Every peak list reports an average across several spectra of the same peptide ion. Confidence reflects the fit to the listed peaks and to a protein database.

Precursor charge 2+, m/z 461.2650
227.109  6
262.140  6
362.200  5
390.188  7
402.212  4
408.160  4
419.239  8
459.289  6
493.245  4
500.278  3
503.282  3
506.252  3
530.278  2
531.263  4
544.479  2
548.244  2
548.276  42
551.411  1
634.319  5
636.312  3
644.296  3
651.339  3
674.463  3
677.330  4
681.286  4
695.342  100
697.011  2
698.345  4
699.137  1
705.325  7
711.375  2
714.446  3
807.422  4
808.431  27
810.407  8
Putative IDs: {"LLFEMLR": "very strong, 99%"}
Mods: none; Elemental formula: C43H72N10O10S; Order taken from the database: L6-R7
Peaks accounted for: 402.21 is y3-NH3; 408.16 is internal-FEM; 419.24 is y3; 503.28 is b4; 548.28 is y4; 634.32 is b5; 677.33 is y5-H2O; 695.34 is y5; 808.43 is y6

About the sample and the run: Species: Zea mays. Precursor fragmentation: CID.